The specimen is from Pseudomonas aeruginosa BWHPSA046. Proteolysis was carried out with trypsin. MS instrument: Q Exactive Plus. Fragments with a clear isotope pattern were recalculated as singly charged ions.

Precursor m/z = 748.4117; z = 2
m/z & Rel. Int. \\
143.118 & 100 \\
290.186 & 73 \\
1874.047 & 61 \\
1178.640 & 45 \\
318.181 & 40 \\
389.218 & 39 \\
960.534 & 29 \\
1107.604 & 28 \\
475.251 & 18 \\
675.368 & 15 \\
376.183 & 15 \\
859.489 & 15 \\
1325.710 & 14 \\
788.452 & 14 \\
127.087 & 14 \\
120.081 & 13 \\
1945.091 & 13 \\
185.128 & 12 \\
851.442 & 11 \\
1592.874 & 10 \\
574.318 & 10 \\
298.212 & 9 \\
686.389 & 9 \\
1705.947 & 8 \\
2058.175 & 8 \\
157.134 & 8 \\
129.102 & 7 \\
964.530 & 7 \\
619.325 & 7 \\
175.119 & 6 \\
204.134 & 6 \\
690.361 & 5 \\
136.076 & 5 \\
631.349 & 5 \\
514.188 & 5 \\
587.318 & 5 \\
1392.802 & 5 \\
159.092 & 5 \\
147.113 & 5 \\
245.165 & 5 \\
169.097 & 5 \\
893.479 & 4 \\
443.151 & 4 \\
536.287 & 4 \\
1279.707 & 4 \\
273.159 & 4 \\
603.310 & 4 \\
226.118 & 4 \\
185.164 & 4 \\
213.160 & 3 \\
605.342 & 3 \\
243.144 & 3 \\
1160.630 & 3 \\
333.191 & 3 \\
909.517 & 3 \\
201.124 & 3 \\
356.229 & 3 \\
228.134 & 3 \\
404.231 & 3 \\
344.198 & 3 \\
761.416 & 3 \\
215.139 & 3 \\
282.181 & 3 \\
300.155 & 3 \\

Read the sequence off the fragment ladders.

The neutral mass of the precursor (m/z 748.4117, 2+) is 1494.809 Da.

From the C-terminus, the y series, with water plus one proton (19.018) as its origin:
y1 147.113: +128.095 = K
y2 204.134: +57.021 = G
y4 376.183: +172.049 = a gap, perhaps D + G
y5 475.251: +99.068 = V
y6 574.318: +99.067 = V
y7 675.368: +101.050 = T
y8 788.452: +113.084 = L/I
y9 859.489: +71.037 = A
y10 960.534: +101.045 = T
y11 1107.604: +147.070 = F
y12 1178.640: +71.036 = A
y13 1325.710: +147.070 = F
From the last y ion to the whole peptide (MH+): 170.11 = L/I with the terminal +57.02

b series, N-terminal residue first, counted from a proton (1.007):
b? 318.181: +317.174 = an unassigned stretch
b? 389.218: +71.037 = A
b? 536.287: +147.069 = F

What the steps support is [Carbamidomethyl]-LFAFTALTVV[172.049]GK; they leave the rest open. Any L could be I.

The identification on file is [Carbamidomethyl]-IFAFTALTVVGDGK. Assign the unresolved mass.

172.049 = GD (calculated 172.048)
Peptide mass: 1494.808 Da (calculated).

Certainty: fairly confident
Fragment ions:
120.081	F immonium
129.102	y1-H2O+
143.118	a1+
147.113	y1+
157.134	int. AL-CO
185.128	int. AL
201.124	int. TV
204.134	y2+
215.139	int. LT
290.186	a2+
318.181	b2+
376.183	y4+
389.218	b3+
475.251	y5+
536.287	b4+
574.318	y6+
619.325	b5-H2O+
675.368	y7+
690.361	b6-H2O+
788.452	y8+
859.489	y9+
960.534	y10+
1107.604	y11+
1160.630	y12-H2O+
1178.640	y12+
1325.710	y13+